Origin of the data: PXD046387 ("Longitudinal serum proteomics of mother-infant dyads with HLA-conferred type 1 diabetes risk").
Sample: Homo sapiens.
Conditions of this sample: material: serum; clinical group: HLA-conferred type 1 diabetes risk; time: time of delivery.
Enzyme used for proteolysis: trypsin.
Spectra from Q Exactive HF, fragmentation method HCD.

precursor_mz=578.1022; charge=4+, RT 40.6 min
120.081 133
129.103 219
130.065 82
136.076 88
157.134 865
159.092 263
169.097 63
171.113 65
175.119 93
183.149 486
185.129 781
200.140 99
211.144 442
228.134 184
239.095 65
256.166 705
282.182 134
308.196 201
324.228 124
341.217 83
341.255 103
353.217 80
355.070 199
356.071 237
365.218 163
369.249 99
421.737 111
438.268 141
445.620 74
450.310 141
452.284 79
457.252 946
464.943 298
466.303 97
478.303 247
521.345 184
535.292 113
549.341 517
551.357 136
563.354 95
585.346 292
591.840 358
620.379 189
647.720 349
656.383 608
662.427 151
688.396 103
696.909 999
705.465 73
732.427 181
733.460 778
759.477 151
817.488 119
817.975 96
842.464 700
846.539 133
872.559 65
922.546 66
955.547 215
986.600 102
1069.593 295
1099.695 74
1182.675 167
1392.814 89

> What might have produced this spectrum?
ALALPPLGLAPLLNLWAKPQGR
Posterior probability: 0.99
Alternative assignments: none close

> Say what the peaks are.
  157.134 a2
  159.092 Imm-W
  169.097 int. AP
  171.113 int. LG
  175.119 y1
  183.149 int. LP-CO
  185.129 b2
  200.140 int. AK
  211.144 int. LP
  228.134 int. LN
  256.166 b3
  282.182 int. ALP
  308.196 int. LPP
  324.228 int. PLL
  341.217 int. LLN
  341.255 a4
  365.218 int. PPLG
  369.249 b4
  421.737 y7++
  438.268 int. PLLN
  452.284 int. PLGLA
  457.252 y4
  464.943 y12+++
  466.303 b5
  478.303 int. PPLGL
  549.341 int. PPLGLA
  551.357 int. PLLNL
  563.354 b6
  585.346 y5
  591.840 y10++
  647.720 y18+++
  656.383 y6
  688.396 y12-NH3++
  696.909 y12++
  705.465 a8
  732.427 y13++
  733.460 b8
  817.488 y15++
  842.464 y7
  846.539 b9
  922.546 y17++
  955.547 y8
  1069.593 y9
  1182.675 y10
  1392.814 y12

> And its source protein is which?
Sex hormone-binding globulin (SHBG, P04278), residues 325 to 346.

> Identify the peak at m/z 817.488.
The m/z 817.488 peak is y15++, meaning the last 15 residues (GLAPLLNLWAKPQGR), charge 2+.

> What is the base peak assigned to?
m/z 696.909, ion y12++, the last 12 residues (PLLNLWAKPQGR), charge 2+.